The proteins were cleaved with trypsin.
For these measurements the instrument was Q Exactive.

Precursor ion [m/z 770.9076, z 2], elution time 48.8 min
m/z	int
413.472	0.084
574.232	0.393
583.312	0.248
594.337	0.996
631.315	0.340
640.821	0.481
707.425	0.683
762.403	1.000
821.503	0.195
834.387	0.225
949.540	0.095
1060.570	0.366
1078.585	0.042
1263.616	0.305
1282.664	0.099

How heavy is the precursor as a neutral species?
M = (m/z − 1.00728) × 2 = 1539.801 Da.

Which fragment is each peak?
y5 (594.34), y6 (707.43), y8 (949.54), y9 (1078.59), y10^2 (583.31), y11^2 (640.82), b7 (834.39), y9-H2O (1060.57), y11-NH3 (1263.62), precursor-NH3^2 (762.40)

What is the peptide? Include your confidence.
{"IFDSEEILAGYKR": "99%"}

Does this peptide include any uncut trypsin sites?
n = 1; after K12.

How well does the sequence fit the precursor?
Expected m/z 770.9039; deviation +4.8 ppm.